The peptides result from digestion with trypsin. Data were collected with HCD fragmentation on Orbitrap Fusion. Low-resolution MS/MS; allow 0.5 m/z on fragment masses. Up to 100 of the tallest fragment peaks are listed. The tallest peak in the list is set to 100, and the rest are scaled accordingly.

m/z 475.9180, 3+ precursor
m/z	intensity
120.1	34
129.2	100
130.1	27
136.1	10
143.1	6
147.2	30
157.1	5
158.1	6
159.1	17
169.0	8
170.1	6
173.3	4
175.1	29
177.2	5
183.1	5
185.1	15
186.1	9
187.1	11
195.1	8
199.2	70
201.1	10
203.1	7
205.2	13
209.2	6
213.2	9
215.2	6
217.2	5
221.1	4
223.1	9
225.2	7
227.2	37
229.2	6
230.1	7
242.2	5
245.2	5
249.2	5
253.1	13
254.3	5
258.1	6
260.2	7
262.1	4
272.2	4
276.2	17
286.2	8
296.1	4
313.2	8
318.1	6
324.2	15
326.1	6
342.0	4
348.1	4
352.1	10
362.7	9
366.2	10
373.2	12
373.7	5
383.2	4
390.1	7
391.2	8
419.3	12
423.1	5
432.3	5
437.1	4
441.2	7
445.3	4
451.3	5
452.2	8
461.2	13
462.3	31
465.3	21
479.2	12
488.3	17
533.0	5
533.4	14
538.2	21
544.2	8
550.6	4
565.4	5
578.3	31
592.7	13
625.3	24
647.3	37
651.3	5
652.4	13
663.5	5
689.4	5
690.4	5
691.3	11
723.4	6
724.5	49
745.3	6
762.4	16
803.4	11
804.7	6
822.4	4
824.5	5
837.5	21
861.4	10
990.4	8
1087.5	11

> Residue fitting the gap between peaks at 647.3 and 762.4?
Gap of 115.1 observed, consistent with residue mass 115.0 for aspartate (D).

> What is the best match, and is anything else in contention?
IKPPEVDNAWTR
Confidence in the match: almost certain, 99%

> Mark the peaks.
157.1,y1-H2O+
158.1,y1-NH3+
159.1,Imm-W
175.1,y1+
225.2,b2-NH3+
242.2,b2+
258.1,y2-H2O+
276.2,y2+
419.3,b4-NH3+
462.3,y3+
533.4,y4+
544.2,y9++
565.4,b5+
592.7,y10++
647.3,y5+
762.4,y6+
861.4,y7+
1087.5,y9+